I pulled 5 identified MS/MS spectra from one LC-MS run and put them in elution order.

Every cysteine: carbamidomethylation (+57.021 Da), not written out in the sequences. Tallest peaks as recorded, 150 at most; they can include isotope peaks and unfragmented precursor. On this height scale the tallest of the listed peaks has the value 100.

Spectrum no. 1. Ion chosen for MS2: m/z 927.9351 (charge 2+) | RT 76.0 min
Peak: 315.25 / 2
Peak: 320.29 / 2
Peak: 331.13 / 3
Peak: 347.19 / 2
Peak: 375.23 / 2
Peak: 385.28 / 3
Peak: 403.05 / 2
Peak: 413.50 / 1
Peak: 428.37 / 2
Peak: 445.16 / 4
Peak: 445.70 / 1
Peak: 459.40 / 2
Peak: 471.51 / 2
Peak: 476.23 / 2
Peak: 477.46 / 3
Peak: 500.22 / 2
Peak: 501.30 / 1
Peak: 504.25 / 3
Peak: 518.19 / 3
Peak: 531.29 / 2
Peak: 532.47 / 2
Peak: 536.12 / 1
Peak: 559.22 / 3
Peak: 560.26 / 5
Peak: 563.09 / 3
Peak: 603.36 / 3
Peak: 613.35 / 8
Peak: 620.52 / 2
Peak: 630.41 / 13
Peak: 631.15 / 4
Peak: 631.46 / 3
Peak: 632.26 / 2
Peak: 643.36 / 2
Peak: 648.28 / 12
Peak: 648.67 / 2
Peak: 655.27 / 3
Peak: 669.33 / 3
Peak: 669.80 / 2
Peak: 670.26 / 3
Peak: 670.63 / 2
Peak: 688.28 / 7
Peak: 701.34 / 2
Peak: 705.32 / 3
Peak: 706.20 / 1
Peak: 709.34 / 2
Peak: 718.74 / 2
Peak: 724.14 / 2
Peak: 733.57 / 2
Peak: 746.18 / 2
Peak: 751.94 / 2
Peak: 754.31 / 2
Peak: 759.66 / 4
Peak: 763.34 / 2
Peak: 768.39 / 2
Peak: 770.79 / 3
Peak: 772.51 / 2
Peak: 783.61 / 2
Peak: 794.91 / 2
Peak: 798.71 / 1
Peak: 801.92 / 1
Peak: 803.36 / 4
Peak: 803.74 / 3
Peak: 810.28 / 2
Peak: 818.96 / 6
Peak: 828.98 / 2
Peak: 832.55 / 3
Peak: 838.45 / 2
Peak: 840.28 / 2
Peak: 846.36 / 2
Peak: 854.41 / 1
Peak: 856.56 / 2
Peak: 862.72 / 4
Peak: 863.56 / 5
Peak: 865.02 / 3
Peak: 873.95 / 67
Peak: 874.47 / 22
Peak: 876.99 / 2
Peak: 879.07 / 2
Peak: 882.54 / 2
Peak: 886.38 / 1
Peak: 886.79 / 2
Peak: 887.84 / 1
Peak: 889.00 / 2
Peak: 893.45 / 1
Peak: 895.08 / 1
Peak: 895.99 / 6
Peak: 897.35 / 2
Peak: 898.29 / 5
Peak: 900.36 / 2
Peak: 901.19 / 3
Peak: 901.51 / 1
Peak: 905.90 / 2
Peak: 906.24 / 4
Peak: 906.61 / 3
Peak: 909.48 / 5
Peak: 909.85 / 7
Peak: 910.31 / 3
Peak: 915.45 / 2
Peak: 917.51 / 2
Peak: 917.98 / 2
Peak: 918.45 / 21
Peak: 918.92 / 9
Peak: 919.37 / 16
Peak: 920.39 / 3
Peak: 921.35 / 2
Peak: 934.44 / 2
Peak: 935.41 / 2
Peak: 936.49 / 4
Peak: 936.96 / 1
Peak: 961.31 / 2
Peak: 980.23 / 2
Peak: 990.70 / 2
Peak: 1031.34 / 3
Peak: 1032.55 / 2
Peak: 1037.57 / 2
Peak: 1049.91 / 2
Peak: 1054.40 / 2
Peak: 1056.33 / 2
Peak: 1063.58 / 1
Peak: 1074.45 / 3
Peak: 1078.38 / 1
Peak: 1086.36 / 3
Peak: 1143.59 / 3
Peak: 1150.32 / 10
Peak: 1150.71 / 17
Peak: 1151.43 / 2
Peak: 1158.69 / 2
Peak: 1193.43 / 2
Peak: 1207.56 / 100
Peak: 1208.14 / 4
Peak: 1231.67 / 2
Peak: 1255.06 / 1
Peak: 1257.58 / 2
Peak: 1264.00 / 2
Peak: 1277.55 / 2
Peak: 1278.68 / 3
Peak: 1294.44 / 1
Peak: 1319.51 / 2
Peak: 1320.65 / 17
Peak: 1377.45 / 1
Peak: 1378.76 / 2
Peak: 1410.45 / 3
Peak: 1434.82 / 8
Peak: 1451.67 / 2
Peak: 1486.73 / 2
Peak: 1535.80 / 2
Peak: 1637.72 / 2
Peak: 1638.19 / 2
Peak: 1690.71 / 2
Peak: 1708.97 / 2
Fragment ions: y3 +LAK 331.13, y5 +DN 560.26, y10 1150.71, y11 +G 1207.56, y12 +L 1320.65, y14^2 +TN 768.39, b6 648.28, b7 +G 705.32, b13 1410.45, b15 +NL 1637.72, b4-18 403.05, b5-17 518.19, b6-18 630.41, b6-17 631.15, b7-17 688.28, b12-18 1277.55, b12-17 1278.68, p-18^2 918.45, b7 iso1 706.20
Best hit: FATTNLGPM[Oxidation]CSVDNLAK [0.99]
Cleavages seen: 8 of 16; Protein's organism: Prymnesium parvum

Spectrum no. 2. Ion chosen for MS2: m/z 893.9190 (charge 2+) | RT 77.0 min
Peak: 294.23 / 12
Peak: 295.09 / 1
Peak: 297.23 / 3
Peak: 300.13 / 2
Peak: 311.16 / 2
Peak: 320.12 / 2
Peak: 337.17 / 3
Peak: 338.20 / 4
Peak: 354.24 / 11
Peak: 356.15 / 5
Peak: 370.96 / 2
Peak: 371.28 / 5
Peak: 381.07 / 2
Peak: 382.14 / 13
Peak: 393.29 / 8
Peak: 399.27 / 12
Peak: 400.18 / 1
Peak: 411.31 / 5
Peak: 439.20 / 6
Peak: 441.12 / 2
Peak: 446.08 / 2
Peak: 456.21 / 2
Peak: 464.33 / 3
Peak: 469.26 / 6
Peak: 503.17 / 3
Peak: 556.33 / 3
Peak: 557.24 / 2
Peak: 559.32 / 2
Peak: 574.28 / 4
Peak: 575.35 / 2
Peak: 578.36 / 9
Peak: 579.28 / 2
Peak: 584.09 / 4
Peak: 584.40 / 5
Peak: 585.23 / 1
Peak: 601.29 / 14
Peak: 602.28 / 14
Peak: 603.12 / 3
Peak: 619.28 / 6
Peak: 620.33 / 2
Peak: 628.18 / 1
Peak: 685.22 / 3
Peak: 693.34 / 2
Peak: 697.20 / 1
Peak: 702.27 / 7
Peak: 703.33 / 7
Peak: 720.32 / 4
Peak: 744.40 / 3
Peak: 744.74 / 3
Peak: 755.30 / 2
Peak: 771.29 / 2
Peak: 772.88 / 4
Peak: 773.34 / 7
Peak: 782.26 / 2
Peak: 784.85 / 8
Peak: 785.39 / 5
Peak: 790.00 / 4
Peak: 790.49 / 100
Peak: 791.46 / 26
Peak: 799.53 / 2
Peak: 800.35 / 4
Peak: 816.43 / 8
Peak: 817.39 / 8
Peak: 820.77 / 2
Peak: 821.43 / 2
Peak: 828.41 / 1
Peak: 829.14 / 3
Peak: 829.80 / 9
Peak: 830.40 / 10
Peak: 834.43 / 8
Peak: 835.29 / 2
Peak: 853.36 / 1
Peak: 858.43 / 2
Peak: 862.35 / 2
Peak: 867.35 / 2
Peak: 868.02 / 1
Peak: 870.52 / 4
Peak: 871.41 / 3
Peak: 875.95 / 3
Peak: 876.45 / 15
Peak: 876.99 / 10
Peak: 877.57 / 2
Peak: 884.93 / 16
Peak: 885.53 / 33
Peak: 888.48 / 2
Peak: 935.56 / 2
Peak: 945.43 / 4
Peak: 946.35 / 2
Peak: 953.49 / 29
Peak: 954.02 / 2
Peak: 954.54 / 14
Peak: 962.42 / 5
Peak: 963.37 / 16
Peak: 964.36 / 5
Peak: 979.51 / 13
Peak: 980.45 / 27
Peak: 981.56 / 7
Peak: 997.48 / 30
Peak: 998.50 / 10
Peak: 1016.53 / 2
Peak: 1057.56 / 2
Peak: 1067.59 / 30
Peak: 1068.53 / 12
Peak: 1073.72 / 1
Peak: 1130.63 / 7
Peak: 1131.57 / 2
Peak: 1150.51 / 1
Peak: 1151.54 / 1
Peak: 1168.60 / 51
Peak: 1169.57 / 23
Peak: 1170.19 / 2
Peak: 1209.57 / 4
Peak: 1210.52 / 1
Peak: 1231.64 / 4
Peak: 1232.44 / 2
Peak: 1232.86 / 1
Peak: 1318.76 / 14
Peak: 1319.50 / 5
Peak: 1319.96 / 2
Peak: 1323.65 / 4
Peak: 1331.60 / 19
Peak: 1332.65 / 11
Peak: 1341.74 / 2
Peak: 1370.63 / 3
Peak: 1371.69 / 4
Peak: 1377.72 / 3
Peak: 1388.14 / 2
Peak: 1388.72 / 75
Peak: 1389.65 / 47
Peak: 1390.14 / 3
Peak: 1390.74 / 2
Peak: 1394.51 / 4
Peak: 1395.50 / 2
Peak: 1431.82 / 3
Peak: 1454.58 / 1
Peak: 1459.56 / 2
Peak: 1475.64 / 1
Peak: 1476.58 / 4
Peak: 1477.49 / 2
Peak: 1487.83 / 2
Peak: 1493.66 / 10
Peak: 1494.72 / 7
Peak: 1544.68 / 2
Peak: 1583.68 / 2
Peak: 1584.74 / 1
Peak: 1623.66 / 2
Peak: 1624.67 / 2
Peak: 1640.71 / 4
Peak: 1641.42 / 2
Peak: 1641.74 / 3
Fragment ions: y2 +FK 294.23, y3 +V 393.29, y4 +A 464.33, y5 +N 578.36, y6 +D 693.34, y7 +P 790.49, y8 +Y 953.49, y9 +N 1067.59, y10 +T 1168.60, y11 +Y 1331.60, y12 +G 1388.72, y13^2 +V 744.40, y14^2 +G 772.88, y15^2 +N 829.80, b4 300.13, b5 +V 399.27, b7 +GY 619.28, b8 +T 720.32, b9 +N 834.43, b10 +Y 997.48, b12 +PD 1209.57, b13 +N 1323.65, b15 +AV 1493.66, b16 +F 1640.71, y8-18 935.56, y12-18 1370.63, y12-17 1371.69, b5-17 382.14, b6-17 439.20, b7-18 601.29, b7-17 602.28, b8-18 702.27, b9-18 816.43, b9-17 817.39, b10-18 979.51, b10-17 980.45, b16-17 1623.66, a5 371.28, p-18^2 884.93, b5 iso1 400.18, y5 iso1 579.28, b7-17 iso1 603.12, b7 iso1 620.33, y7 iso1 791.46, b9 iso1 835.29, b10-17 iso1 981.56, b10 iso1 998.50, y9 iso1 1068.53, y10 iso1 1169.57, b12 iso1 1210.52, y11 iso1 1332.65, y12 iso1 1389.65, b15 iso1 1494.72, b16-17 iso1 1624.67
Best hit: GANGVGYTNYPDNAVFK [0.99]
Cleavages seen: 15 of 16; Protein's organism: Prymnesium parvum

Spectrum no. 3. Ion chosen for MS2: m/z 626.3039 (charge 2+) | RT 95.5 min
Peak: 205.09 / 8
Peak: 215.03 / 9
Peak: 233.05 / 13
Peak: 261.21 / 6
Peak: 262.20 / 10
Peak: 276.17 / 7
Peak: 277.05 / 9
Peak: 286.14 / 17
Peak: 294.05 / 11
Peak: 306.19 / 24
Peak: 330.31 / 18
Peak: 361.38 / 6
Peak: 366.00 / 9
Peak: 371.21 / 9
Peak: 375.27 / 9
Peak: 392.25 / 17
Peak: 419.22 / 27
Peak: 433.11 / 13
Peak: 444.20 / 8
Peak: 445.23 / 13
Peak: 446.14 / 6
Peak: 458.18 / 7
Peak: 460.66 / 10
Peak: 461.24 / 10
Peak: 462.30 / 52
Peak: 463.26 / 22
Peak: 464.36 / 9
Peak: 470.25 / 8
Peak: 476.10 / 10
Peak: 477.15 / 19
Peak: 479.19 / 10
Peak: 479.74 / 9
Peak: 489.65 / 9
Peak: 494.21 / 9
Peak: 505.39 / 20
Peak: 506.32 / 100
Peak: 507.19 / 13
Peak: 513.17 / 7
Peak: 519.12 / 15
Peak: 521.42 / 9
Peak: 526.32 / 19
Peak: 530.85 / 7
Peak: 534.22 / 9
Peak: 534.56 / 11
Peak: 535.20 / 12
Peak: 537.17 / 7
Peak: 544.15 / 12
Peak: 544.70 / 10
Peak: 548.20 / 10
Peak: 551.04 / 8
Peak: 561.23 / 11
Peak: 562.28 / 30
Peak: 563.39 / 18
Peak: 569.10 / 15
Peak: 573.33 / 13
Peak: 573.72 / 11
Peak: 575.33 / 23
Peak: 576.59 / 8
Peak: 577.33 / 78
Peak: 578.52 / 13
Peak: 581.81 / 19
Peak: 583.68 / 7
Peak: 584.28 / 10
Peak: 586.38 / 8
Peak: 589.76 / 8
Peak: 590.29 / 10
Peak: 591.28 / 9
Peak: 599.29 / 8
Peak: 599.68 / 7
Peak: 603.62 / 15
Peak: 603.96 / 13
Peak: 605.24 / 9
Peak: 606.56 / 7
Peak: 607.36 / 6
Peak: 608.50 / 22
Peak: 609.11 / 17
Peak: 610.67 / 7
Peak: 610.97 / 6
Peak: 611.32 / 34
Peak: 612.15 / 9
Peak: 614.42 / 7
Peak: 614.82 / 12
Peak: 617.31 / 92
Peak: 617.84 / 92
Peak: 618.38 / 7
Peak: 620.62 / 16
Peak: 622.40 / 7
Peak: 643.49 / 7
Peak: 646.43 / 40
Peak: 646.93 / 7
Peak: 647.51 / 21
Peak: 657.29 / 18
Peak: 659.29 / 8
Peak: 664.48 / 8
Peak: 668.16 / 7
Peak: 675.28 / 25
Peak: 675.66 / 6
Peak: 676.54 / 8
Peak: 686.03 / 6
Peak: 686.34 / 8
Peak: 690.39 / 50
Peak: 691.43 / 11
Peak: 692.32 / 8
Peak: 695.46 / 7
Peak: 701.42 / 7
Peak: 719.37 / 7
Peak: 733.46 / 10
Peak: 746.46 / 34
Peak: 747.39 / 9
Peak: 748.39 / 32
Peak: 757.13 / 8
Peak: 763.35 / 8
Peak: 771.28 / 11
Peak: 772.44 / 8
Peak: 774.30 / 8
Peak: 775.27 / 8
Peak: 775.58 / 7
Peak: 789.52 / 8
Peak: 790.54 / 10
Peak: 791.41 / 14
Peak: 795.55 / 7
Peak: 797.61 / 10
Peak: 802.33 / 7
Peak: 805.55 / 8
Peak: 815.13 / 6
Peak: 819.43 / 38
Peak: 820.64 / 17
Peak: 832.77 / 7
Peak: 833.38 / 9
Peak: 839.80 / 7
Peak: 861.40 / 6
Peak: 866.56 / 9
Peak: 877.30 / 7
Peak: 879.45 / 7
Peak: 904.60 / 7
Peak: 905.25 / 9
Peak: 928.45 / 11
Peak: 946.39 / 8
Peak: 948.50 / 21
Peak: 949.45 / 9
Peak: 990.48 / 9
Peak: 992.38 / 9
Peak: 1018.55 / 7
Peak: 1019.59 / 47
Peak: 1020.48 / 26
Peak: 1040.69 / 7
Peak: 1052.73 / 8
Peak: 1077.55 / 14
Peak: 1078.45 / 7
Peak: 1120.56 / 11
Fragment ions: y2 +MR 306.19, y3 +L 419.22, y4 +S 506.32, y5 +A 577.33, y6 +L 690.39, y7 +E 819.43, y8 +E 948.50, y9 +A 1019.59, y10 +T 1120.56, b2 +MT 233.05, b4 +AE 433.11, b5 +E 562.28, b6 +L 675.28, b7 +A 746.46, b8 +S 833.38, b9 +L 946.39, b10 +M 1077.55, y7-17 802.33, b2-18 215.03, b3-18 286.14, b6-18 657.29, b9-18 928.45, a2 205.09, a3 276.17, p-18^2 617.31, y4 iso1 507.19, y5 iso1 578.52, y6 iso1 691.43, b7 iso1 747.39, y8 iso1 949.45, y9 iso1 1020.48, b10 iso1 1078.45
Best hit: MTAEELASLMR [0.99]
Cleavages seen: 10 of 10; Protein's organism: Prymnesium parvum

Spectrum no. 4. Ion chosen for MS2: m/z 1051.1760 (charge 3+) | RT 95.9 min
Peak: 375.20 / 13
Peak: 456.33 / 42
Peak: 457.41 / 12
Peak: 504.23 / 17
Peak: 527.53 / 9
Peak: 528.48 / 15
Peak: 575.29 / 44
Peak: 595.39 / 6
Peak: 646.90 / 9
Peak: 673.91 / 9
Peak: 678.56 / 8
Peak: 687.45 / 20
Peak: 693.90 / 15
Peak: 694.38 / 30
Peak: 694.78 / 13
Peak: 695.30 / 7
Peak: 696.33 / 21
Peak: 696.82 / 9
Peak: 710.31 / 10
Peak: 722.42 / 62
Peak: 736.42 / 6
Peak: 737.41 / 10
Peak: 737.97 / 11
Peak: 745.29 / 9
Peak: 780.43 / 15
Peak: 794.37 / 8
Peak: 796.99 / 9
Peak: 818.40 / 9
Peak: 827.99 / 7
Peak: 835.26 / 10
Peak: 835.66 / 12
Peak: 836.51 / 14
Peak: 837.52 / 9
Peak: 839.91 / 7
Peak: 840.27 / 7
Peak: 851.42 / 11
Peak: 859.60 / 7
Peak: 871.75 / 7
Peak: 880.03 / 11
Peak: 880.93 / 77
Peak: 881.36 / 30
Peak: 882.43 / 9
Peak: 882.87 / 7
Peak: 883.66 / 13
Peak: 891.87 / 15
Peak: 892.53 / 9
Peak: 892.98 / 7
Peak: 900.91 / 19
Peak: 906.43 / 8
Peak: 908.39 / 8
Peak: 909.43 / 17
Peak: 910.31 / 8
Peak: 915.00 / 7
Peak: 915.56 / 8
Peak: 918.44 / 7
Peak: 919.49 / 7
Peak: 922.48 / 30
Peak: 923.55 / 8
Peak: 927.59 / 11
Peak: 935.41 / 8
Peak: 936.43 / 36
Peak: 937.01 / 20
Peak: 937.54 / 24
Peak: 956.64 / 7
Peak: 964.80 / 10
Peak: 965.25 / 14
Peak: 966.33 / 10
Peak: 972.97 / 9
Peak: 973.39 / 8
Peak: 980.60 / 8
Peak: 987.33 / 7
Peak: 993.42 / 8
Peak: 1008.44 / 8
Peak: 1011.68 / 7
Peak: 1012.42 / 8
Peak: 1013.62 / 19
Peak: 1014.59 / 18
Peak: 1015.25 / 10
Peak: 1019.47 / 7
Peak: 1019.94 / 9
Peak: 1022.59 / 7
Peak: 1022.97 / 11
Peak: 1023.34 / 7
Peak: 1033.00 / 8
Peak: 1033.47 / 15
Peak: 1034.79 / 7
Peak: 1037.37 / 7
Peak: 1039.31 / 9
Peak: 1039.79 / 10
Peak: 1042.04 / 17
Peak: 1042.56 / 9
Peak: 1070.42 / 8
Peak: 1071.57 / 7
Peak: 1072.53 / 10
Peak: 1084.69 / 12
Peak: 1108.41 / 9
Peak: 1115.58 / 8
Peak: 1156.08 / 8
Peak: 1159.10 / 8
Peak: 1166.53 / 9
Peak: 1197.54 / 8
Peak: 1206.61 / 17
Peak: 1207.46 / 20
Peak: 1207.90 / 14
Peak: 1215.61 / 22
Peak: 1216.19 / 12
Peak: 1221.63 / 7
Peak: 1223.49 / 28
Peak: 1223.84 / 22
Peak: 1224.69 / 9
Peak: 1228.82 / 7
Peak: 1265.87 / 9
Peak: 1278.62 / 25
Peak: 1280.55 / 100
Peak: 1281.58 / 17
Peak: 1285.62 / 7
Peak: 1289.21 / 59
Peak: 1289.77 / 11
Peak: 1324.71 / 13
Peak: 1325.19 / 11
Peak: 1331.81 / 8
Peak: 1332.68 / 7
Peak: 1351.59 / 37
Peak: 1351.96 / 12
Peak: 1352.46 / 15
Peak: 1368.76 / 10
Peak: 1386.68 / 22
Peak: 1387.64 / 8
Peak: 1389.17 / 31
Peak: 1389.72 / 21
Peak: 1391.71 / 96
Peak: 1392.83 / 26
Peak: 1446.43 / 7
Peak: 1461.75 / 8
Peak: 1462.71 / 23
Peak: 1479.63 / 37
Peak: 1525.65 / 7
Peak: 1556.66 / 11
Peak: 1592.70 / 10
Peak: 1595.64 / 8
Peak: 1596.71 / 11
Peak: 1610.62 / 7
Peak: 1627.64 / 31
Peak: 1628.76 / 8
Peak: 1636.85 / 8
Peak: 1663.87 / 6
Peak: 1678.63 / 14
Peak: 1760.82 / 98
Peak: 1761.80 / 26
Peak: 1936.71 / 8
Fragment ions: y3 +NNK 375.20, y4 +E 504.23, y5 +A 575.29, y6 +F 722.42, y8 +SL 922.48, y10 +DE 1166.53, y11 +G 1223.49, y12 +G 1280.55, y13 +A 1351.59, y14 +Q 1479.63, y15 +L 1592.70, y15^2 796.99, y16 +A 1663.87, y17 +P 1760.82, y17^2 880.93, y19^2 +AL 972.97, y20^2 +V 1022.59, y25^2 1289.77, b8 794.37, b9 +D 909.43, b10 +Q 1037.37, b11 +A 1108.41, b13 +VA 1278.62, b14 +L 1391.71, b14^2 696.33, b16^2 +PA 780.43, b18^2 +LQ 900.91, b19^2 +A 936.43, b20^2 +G 965.25, b21^2 +G 993.42, b23^2 +DE 1115.58, b24^2 +S 1159.10, b25^2 +L 1215.61, b26^2 +F 1289.21, b27^2 +A 1324.71, b28^2 +E 1389.17, b29^2 +N 1446.43, y7-17 818.40, y9-18 1033.47, y14-18 1461.75, b10-18 1019.47, b17-18^2 827.99, b19-18^2 927.59, b22-18^2 1042.04, b25-18^2 or y11-17 1206.61, b9 iso1 910.31, y8 iso1 923.55, y12 iso1 1281.58, b14 iso1 1392.83, y17 iso1 1761.80
Best hit: GRGTTTGYDQAVALPALQAGGDESLFAENNK [0.99]
Cleavages seen: 22 of 30; Protein's organism: Prymnesium parvum

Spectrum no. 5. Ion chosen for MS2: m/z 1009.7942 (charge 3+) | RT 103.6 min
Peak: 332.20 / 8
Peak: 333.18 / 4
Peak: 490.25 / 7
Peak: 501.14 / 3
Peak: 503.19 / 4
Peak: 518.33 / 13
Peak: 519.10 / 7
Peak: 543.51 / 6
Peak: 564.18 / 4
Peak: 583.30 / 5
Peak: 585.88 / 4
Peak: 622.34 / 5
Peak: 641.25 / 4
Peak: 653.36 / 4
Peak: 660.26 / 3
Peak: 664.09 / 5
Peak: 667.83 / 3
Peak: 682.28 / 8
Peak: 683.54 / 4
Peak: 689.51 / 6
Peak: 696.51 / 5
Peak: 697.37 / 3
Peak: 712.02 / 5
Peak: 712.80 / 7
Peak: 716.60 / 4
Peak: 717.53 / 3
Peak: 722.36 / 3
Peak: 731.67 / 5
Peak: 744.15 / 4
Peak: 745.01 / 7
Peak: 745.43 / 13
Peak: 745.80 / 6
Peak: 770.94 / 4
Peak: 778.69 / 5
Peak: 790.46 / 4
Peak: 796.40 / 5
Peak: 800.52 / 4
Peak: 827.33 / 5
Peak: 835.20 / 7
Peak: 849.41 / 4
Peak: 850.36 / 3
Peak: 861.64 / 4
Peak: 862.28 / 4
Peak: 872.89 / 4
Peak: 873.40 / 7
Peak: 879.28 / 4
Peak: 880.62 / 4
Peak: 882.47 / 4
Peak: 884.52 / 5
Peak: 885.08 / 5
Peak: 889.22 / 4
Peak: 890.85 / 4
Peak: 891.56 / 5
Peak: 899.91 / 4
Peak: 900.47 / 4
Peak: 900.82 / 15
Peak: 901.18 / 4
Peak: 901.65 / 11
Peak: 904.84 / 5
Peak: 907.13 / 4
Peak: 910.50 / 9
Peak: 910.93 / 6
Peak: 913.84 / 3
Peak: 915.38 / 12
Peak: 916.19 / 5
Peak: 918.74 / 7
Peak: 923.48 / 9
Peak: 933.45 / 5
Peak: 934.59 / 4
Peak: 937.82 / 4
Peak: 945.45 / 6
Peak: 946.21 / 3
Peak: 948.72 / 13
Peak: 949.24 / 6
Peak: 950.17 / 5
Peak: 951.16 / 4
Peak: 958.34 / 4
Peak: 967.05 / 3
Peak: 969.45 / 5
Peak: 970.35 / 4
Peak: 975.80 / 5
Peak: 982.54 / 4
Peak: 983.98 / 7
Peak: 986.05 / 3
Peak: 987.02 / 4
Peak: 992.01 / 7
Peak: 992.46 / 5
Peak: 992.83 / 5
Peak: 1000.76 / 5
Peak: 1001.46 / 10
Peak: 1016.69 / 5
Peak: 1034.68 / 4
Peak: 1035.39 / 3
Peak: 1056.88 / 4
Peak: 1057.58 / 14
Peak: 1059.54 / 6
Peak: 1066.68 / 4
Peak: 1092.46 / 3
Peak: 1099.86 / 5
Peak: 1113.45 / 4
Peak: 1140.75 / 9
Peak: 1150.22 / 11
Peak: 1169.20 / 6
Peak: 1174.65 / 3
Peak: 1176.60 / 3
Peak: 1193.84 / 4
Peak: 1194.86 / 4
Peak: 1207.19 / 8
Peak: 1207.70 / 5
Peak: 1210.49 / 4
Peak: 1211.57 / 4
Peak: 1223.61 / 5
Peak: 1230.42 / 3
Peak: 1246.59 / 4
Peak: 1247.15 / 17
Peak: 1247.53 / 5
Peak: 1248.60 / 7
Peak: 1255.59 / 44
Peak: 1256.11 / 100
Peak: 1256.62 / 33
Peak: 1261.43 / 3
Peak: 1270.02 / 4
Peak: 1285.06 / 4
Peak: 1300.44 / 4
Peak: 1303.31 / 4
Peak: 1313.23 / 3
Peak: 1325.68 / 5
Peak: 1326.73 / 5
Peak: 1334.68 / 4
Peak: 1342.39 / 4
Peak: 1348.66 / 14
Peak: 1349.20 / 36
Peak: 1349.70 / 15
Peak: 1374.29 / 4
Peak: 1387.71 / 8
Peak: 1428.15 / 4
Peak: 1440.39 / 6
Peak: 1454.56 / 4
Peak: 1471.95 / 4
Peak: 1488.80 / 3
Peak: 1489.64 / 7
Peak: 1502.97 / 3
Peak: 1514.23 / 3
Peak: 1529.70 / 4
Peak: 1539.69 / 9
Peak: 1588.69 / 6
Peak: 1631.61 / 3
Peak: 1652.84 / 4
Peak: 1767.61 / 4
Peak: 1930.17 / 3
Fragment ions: y5 583.30, y6 +L 696.51, y8 +TL 910.50, y13 1325.68, y15 +VD 1539.69, y16 +I 1652.84, y23^2 1207.19, y24^2 +P 1255.59, b3 +ALM[Oxidation] 332.20, b4 +W 518.33, b8 915.38, b11 +GCD 1247.53, y22-18^2 1140.75, b16-18^2 or b16-17^2 900.82, y18^2 or y26^3 948.72, b8 iso1 916.19, y13 iso1 1326.73
Best hit: ALM[Oxidation]WPDGQGCDQIVDDGGDATLLLHEGK [0.99]
Cleavages seen: 11 of 27; Protein's organism: Prymnesium parvum

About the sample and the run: The sample analysed here came from Prymnesium parvum. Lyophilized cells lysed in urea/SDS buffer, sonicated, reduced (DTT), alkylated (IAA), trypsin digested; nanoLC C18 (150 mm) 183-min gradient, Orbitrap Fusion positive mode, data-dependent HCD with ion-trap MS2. The sample: strain: 12B1; material: lyophilized cell pellet; extract: tryptic peptides (urea/SDS lysate). Proteolytic enzyme: trypsin. Precursors were fragmented using CID; instrument: Orbitrap Fusion. Fragment masses are of low resolution, good to about 0.5 m/z.